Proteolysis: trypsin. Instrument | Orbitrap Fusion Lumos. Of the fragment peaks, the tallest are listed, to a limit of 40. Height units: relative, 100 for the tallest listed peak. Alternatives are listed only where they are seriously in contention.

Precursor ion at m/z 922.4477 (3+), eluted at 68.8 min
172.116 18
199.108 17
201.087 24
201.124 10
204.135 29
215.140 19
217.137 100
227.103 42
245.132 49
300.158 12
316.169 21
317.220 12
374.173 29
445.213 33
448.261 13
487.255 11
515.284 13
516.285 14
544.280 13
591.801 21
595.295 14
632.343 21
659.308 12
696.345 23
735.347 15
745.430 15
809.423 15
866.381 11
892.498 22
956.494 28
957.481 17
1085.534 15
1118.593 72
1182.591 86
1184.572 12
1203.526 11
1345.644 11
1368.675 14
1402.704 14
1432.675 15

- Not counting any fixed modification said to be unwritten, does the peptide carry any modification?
  Yes - oxidation on M21.

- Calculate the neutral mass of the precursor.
  The calculation (m/z − 1.00728) × 3 returns 2764.321 Da.

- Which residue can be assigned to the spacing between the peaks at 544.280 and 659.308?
  Delta = 115.028; match: aspartate (D) (residue mass 115.027).

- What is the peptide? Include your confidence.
  MIAEVDTTNSGTISYPEFLTM[Oxidation]MLGK, 95%

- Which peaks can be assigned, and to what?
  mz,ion
217.14,a2+
1182.59,y10+
1118.59,y10-CH4SO+
245.13,b2+
227.10,int. PE
445.21,b4+
204.14,y2+
374.17,int. PEF
956.49,y8+
201.09,int. AE
696.35,y6+
892.50,y8-CH4SO+
632.34,y6-CH4SO+
316.17,b3+
591.80,y10++
215.14,int. TI
199.11,int. PE-CO
809.42,y7+
745.43,y7-CH4SO+
1085.53,y9+
1432.68,y12+
595.30,y5+
516.29,a5+
544.28,b5+
448.26,y4+
659.31,b6+
300.16,int. AEV
317.22,y3+
1345.64,y11+
487.26,int. PEFL
1203.53,b12-NH3+
201.12,int. IS

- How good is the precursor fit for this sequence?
  Calculated m/z: 922.4409; error: +7.3 ppm.

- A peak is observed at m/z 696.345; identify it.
  The peak at m/z 696.345 is assigned to y6+, which represents the last 6 residues (TMMLGK), charge 1+.

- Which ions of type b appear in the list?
  b2, b3, b4, b5 and b6.